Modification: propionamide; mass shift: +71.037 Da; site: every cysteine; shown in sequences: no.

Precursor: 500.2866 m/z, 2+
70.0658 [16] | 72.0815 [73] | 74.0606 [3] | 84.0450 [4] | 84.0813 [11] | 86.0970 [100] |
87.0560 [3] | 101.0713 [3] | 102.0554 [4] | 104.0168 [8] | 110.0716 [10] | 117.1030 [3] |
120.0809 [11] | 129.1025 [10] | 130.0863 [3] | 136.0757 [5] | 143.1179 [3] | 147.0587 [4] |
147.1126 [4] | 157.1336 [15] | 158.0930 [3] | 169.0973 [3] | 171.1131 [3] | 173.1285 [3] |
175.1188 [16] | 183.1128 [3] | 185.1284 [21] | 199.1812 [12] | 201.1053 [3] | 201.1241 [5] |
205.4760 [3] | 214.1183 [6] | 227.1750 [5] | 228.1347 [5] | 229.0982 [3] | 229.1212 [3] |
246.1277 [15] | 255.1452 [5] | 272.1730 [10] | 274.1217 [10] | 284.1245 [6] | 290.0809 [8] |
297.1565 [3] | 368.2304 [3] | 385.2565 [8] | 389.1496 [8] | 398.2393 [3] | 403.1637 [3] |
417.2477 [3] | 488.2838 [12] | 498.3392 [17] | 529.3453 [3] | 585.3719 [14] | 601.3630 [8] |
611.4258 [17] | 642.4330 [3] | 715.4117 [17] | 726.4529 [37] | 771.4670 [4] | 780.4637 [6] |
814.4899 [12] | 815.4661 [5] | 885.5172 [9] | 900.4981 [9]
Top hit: VCDIILPR
Probability: 99%
Could also be: none close
Mods: only the fixed ones
Molecular formula: C44H78N12O12S
Monoisotopic mass: 998.5583 Da
Precursor mass error: +0.4 ppm
Intensity explained: 58%
Backbone bonds with an ion: 7 of 7
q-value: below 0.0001
Species: Homo sapiens
Precursor neutral mass: 998.559 Da
Peak annotations:
86.0970  immonium L/I
72.0815  immonium V
726.4529  y6+
498.3392  y4+
611.4258  y5+
70.0658  immonium P
175.1188  y1+
246.1277  a2+
199.1812  int II-CO
272.1730  y2+
274.1217  b2+
900.4981  y7+
385.2565  y3+
389.1496  b3+
290.0809  int CD
227.1750  int II
255.1452  y2-NH3+
403.1637  int CDI
368.2304  y3-NH3+
158.0930  y1-NH3+

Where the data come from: The sample material stems from Homo sapiens. Digestion of the proteins employed trypsin. Measured on Q Exactive HF (HCD).